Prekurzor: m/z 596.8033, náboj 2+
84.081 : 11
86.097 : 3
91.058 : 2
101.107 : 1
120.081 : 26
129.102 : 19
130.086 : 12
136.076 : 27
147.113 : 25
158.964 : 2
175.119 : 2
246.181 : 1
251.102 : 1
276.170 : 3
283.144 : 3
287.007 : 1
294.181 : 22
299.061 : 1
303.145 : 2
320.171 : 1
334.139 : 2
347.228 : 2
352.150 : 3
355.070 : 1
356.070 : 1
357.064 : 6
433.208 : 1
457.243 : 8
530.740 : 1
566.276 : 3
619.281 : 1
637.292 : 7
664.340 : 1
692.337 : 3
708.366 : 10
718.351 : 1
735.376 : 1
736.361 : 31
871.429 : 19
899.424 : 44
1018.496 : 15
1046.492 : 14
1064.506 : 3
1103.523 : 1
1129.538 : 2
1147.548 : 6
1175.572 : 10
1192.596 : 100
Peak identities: 147.113 -> y(1) +K; 294.181 -> y(2) +F; 457.243 -> y(3) +Y; 320.171 -> b(2) +YR; 637.292 -> b(5) +EST; 736.361 -> b(6) +V; 899.424 -> b(7) +Y; 1046.492 -> b(8) +F; 129.102 -> y(1)-H2O; 130.086 -> y(1)-NH3; 276.170 -> y(2)-H2O; 303.145 -> b(2)-NH3; 619.281 -> b(5)-H2O; 718.351 -> b(6)-H2O; 708.366 -> a(6); 871.429 -> a(7); 1018.496 -> a(8); 1192.596 -> p; 84.081 -> immonium K-NH3; 101.107 -> immonium K; 120.081 -> immonium F; 136.076 -> immonium Y
Top hit: YRESTVYFK
Confidence: 99%
Mods: none | Calculated mass: 1191.5924 Da | Error: -0.3 ppm | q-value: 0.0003 | Protein's organism: Candidatus Nitrosocaldus

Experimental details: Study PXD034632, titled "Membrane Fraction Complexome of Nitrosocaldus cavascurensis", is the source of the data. The sample was prepared from Candidatus Nitrosocaldus cavascurensis. The sample: material: cell membrane fraction; medium: freshwater medium with 1 mM ammonium chloride and 1 mM pyruvate; setting: bioreactor batch culture at 68 °C, pH 7.0; extract: n-dodecyl-beta-D-maltoside solubilized membrane proteins, blue-native PAGE gel bands. The sample was digested using trypsin. Note that the instrument was Q Exactive HF. Peaks come from MaxQuant's processed lists, in which most multiply charged fragments are given as 1+.